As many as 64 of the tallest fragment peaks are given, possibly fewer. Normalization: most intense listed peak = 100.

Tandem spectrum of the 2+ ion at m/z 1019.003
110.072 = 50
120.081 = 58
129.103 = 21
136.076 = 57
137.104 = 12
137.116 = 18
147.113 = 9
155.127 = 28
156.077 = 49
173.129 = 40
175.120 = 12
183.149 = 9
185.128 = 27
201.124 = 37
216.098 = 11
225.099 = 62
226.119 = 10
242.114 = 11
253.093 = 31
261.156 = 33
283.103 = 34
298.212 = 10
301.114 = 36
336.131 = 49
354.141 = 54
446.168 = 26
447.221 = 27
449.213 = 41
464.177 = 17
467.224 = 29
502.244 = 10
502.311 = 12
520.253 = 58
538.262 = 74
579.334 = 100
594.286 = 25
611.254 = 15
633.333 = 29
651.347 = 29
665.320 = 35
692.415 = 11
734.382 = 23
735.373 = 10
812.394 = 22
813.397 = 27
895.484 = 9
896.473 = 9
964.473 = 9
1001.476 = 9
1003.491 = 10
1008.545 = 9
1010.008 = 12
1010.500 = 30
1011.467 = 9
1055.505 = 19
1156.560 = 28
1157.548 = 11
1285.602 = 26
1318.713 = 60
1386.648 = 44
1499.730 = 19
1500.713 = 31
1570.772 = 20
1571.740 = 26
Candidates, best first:
  N[Deamidated]HTLALTETGSVFAFGENK, probability 0.99
Mods: deamidation on N1
Formula: C90H137N23O31
Cleavages seen: 15 of 18
Protein: Protein RCC2 (RCC2, Q9P258)
Location: 212-230
Protein's organism: Homo sapiens
Measured neutral mass: 2035.991 Da
Matched peaks: {"imm(H)": 110.072, "imm(F)": 120.081, "y1-H2O": 129.103, "y1": 147.113, "internal-LA": 185.128, "a2": 225.099, "b2": 253.093, "y2": 261.156, "internal-GEN-H2O": 283.103, "internal-LAL": 298.212, "internal-GEN": 301.114, "b3-H2O": 336.131, "b3": 354.141, "y4": 447.221, "b4-H2O": 449.213, "b4": 467.224, "b10++": 520.253, "b5": 538.262, "y5": 594.286, "b6-H2O": 633.333, "b6": 651.347, "y6": 665.320, "b7-H2O": 734.382, "b7-NH3": 735.373, "y7": 812.394, "b9-H2O": 964.473, "parent-H2O++": 1010.008, "y10": 1055.505, "y11": 1156.560, "y12": 1285.602, "y13": 1386.648, "y14": 1499.730, "y15": 1570.772}

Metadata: Sampled organism(s): Homo sapiens. The sample: material: formalin-fixed paraffin-embedded tumor tissue; clinical group: diffuse large B-cell lymphoma; mixed: patient tumor and super-SILAC cell line standard; extract: tryptic peptides, strong anion exchange fractionation. The digestion used trypsin. The fragments were produced by HCD.